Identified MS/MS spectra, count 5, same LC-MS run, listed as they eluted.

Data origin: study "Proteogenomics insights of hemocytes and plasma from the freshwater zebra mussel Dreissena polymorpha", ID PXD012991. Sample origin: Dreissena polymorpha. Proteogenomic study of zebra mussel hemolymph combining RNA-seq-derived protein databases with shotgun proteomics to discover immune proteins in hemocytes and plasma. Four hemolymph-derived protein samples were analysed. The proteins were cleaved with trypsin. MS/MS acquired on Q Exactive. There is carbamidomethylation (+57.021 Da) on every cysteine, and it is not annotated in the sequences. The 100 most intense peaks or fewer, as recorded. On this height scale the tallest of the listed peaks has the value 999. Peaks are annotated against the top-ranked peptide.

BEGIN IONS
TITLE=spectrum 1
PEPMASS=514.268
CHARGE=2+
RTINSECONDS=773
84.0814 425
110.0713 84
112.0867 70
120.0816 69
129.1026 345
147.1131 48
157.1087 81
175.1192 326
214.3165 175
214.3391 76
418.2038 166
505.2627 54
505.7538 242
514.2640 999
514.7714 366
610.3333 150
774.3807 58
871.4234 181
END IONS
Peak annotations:
- y1, 175.1192
- precursor-NH3(2+), 505.7538
- y8, 871.4234
- y3, 418.2038
- b6, 610.3333
- y1-H2O, 157.1087
- imm R-NH3, 112.0867
- y7, 774.3807
- precursor-H2O(2+), 505.2627
Top candidate: RPAGLDNER - 0.99
Modifications: none; Elemental formula: C41H70N16O15; Bond coverage: 4 of 8

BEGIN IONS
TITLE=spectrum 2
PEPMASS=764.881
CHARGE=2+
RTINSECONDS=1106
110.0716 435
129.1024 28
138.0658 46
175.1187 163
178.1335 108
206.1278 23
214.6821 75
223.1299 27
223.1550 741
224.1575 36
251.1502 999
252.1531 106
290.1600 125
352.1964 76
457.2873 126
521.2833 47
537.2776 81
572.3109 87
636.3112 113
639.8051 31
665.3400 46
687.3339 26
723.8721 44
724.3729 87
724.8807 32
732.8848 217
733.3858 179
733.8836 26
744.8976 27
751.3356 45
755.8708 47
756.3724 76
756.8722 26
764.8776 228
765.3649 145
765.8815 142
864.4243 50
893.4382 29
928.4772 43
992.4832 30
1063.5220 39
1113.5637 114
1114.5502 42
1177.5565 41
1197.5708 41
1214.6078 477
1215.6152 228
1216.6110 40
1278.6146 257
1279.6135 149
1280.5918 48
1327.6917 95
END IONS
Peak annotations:
- b2, 251.1502
- a2, 223.1550
- y11-CH4SO, 1214.6078
- imm H, 110.0716
- y11, 1278.6146
- precursor(2+), 764.8776
- y11-CH4SO+i, 1215.6152
- precursor-CH4SO(2+), 732.8848
- precursor-CH4SO(2+)+i, 733.3858
- y1, 175.1187
- y11+i, 1279.6135
- y4-CH4SO, 457.2873
- y10-CH4SO, 1113.5637
- y5, 636.3112
- b2+i, 252.1531
- y12-CH4SO, 1327.6917
- y5-CH4SO, 572.3109
- b5, 537.2776
- b3, 352.1964
- precursor-NH3(2+), 756.3724
- y7, 864.4243
- precursor-H2O(2+), 755.8708
- y4, 521.2833
- b6, 665.3400
- y6, 751.3356
- y8-CH4SO, 928.4772
- y10, 1177.5565
- y11-CH4SO+2i, 1216.6110
- y9, 1063.5220
- a2+i, 224.1575
- y11(2+), 639.8051
- y8, 992.4832
- b8, 893.4382
- precursor-NH3(2+)+i, 756.8722
- y12-H2O(2+), 687.3339
- precursor-CH4SO(2+)+2i, 733.8836
Top candidate: HLTNAQIDDAM(ox)KR - 0.99
Modifications: oxidation on M11; Elemental formula: C62H105N21O22S; Bond coverage: 9 of 12

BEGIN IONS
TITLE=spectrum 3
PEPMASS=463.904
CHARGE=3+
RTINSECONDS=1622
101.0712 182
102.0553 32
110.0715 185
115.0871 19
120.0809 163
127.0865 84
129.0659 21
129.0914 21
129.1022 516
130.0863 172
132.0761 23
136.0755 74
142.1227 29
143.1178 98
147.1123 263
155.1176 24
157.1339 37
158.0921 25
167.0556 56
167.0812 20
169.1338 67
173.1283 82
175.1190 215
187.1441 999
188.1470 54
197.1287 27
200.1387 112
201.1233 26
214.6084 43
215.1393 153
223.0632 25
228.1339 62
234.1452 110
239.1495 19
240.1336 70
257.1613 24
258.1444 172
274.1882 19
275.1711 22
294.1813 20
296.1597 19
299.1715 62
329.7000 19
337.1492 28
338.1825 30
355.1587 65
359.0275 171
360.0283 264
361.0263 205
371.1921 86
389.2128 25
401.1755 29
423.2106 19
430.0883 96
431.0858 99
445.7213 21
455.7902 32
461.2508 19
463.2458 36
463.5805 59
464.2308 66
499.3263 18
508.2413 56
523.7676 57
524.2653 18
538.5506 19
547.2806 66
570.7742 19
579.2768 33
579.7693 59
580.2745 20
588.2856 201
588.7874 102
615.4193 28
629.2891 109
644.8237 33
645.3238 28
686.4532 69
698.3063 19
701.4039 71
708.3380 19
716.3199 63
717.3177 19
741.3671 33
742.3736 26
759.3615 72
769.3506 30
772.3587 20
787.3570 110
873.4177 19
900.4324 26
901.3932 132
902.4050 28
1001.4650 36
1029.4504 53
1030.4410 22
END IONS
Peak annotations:
- a2, 187.1441
- y1-H2O, 129.1022
- y1, 147.1123
- y10(2+), 588.2856
- imm Q, 101.0712
- y1-NH3, 130.0863
- y2-NH3, 258.1444
- b2, 215.1393
- y10(2+)+i, 588.7874
- y5, 547.2806
- y10-NH3(2+), 579.7693
- y9(2+), 523.7676
- a2+i, 188.1470
- y10-H2O(2+), 579.2768
- y11(2+), 644.8237
- imm E, 102.0553
- int EDR, 401.1755
- y11(2+)+i, 645.3238
- b2-H2O, 197.1287
- y3, 389.2128
- y2-H2O, 257.1613
- y2, 275.1711
- y10-NH3(2+)+i, 580.2745
- y9(2+)+i, 524.2653
Top candidate: TLEDRIDSANQK - 0.99
Modifications: none; Elemental formula: C56H96N18O23; Bond coverage: 7 of 11

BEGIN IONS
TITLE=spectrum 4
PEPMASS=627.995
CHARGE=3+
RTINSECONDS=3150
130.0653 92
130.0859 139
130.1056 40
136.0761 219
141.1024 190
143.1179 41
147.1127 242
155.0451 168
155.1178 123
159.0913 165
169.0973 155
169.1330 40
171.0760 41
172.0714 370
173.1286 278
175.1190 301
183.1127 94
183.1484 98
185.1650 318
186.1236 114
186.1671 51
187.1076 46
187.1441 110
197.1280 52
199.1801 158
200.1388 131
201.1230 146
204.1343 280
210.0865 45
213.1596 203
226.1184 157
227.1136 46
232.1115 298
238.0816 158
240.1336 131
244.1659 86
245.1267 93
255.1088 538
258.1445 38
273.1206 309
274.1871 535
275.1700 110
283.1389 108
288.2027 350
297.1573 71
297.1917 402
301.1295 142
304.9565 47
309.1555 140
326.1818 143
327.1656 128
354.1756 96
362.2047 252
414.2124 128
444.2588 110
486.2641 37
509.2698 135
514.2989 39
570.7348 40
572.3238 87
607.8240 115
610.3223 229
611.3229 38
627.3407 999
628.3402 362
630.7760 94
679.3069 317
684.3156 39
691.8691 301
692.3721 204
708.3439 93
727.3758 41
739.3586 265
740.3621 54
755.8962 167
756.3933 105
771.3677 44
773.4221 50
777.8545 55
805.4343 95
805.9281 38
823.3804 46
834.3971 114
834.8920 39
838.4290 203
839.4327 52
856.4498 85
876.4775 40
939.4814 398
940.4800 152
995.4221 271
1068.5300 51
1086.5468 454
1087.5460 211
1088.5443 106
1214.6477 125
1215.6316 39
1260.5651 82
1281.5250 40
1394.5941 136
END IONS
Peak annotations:
- b3-H2O, 255.1088
- y10, 1086.5468
- int PAK, 297.1917
- y9, 939.4814
- b2, 172.0714
- b3, 273.1206
- y13(2+), 691.8691
- y2, 204.1343
- y7, 739.3586
- y4, 362.2047
- y1, 147.1127
- y6, 610.3223
- y10+i, 1087.5460
- y13(2+)+i, 692.3721
- y8, 838.4290
- b2-NH3, 155.0451
- y15(2+), 755.8962
- int GAP, 226.1184
- y9+i, 940.4800
- y1-NH3, 130.0859
- y5, 509.2698
- int APA, 240.1336
- y11, 1214.6477
- y11(2+), 607.8240
- y2-H2O, 186.1236
- int PAKF, 444.2588
- y3, 275.1700
- y10+2i, 1088.5443
- y15(2+)+i, 756.3933
- b4-H2O, 354.1756
- y16(2+), 805.4343
- a3, 245.1267
- int GAPA, 297.1573
- y7+i, 740.3621
- y8+i, 839.4327
- y10-H2O, 1068.5300
- y2-NH3, 187.1076
- y14(2+), 727.3758
- y3-NH3, 258.1445
- y6+i, 611.3229
Top candidate: GNTVGAPAKFTVETFSAGK - 0.99
Modifications: none; Elemental formula: C84H132N22O27; Bond coverage: 16 of 18

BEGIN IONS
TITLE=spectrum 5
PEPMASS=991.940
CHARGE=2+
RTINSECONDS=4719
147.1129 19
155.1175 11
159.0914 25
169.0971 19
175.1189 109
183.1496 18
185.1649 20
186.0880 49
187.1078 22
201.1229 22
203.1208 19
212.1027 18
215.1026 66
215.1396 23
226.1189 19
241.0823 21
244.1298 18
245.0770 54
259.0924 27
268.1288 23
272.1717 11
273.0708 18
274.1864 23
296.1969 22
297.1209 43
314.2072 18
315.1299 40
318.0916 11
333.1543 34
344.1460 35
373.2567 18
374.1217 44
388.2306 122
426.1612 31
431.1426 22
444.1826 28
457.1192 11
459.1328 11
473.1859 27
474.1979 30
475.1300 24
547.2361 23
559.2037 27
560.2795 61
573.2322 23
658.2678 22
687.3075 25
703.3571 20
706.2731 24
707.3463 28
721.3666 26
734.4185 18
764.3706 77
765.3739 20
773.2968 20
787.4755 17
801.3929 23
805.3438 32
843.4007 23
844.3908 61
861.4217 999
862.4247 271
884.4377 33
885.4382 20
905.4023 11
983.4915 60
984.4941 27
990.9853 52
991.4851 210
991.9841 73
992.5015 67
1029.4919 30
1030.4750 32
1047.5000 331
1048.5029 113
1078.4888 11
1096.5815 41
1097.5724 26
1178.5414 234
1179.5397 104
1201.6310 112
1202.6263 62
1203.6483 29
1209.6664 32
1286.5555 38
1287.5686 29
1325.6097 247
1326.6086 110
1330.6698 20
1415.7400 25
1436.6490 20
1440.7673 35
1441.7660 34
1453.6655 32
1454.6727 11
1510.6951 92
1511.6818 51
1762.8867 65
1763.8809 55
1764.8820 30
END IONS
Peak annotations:
- y8, 861.4217
- y9, 1047.5000
- y8+i, 862.4247
- y11, 1325.6097
- y10, 1178.5414
- y3, 388.2306
- y9+i, 1048.5029
- y11+i, 1326.6086
- y1, 175.1189
- y10+i, 1179.5397
- y13, 1510.6951
- y7, 764.3706
- b2, 215.1026
- y5, 560.2795
- y8-NH3, 844.3908
- int DE, 245.0770
- int GQ, 186.0880
- int DEE, 374.1217
- int EGQ-H2O, 297.1209
- int EGQ, 315.1299
- b3, 344.1460
- int GQF, 333.1543
- y9-NH3, 1030.4750
- y12, 1453.6655
- b7, 805.3438
- int PGFGD, 474.1979
- y9-H2O, 1029.4919
- y6, 707.3463
- int EE, 259.0924
- b4, 473.1859
- imm W, 159.0914
- y2, 274.1864
- a2, 187.1078
- b6, 658.2678
- int DEEG, 431.1426
- int EE-H2O, 241.0823
- y7+i, 765.3739
- y12-NH3, 1436.6490
- y12+i, 1454.6727
Top candidate: VDEEGQFMWPGFGDNVR - 0.99
Modifications: none; Elemental formula: C88H123N23O28S; Bond coverage: 14 of 16
Apparently also in the isolation window: HQLSPGTYVIIPSTFEPNQQGEFLLR [z=3] - b7 721.3666, y6 734.4185, b9 983.4915, b10 1096.5815, y10 1201.6310, b11 1209.6664, y11 1330.6698, y15 1762.8867